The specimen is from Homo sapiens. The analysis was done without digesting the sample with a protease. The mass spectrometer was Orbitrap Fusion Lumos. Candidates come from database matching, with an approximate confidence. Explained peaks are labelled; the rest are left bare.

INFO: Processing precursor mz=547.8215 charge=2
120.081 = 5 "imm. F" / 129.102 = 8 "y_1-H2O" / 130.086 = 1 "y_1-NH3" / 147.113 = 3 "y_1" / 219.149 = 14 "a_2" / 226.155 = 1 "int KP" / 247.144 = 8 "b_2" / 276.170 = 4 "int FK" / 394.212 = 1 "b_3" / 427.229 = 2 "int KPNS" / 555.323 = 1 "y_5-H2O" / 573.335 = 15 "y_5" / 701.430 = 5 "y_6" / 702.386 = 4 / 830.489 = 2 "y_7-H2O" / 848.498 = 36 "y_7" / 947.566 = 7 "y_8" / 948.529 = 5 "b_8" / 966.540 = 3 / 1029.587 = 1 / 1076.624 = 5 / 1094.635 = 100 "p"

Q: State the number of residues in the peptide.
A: Residues: 9.

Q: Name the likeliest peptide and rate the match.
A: FVFKPNSKK (99%)

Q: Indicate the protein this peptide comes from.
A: Origin recognition complex subunit 3 (ORC3, Q9UBD5), residues 11 to 19.